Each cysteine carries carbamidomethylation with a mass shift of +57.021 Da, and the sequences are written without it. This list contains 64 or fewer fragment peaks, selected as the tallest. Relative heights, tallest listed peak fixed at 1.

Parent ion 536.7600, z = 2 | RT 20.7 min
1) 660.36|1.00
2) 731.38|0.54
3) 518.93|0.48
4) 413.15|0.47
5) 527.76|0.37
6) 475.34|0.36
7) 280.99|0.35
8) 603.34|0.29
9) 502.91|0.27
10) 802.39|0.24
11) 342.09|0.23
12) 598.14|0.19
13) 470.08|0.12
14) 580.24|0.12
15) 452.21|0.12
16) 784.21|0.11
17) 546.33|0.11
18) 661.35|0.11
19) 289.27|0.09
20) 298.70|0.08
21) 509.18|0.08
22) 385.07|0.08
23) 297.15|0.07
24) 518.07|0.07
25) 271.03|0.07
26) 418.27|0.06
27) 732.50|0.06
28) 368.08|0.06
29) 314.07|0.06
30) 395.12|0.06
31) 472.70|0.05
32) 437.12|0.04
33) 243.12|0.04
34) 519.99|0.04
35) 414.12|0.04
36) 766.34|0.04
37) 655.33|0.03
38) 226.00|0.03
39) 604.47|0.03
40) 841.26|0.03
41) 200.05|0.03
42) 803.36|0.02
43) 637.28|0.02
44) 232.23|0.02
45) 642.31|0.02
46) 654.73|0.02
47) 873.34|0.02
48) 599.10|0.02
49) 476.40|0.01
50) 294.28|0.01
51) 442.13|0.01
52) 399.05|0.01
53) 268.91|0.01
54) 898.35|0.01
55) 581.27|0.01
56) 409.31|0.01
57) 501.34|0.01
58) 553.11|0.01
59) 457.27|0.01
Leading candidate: AGAAAAGGAGEGGR 99%
Mods: none; Monoisotopic mass: 1071.5057 Da; Precursor mass error: -0.3 ppm; Bond coverage: 11 of 13; Protein match: Major ampullate spidroin 3C variant 1 (MaSp3C1, A0A8X6USJ2); Protein's organism: Nephila pilipes; Neutral mass: 1071.505 Da; Stretches of unproven order: A1-G2, G13-R14
Fragment annotation: 660.36: y8 | 731.38: y9 | 413.15: b6 | 527.76: p-H2O 2+ | 475.34: y5 | 603.34: y7 | 802.39: y10 | 342.09: b5 | 598.14: b9 | 470.08: b7 | 580.24: b9-H2O | 452.21: b7-H2O | 784.21: b11 | 546.33: y6 | 661.35: y8 iso1 | 289.27: y3 | 509.18: b8-H2O | 418.27: y4 | 732.50: y9 iso1 | 314.07: a5 | 395.12: b6-H2O | 472.70: y12 2+ | 243.12: a4 | 414.12: b6 iso1 | 766.34: b11-H2O | 655.33: b10 | 604.47: y7 iso1 | 841.26: b12 | 200.05: b3 | 803.36: y10 iso1 | 637.28: b10-H2O | 599.10: b9 iso1 | 476.40: y5 iso1 | 581.27: b9-H2O iso1

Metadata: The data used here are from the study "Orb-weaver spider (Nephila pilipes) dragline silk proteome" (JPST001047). The sample comes from Nephila pilipes. Recorded for this sample: material: dragline silk. Proteins were subjected to digestion with trypsin. Data were collected on LTQ Orbitrap. MS2 resolution: low (0.5 m/z tolerance).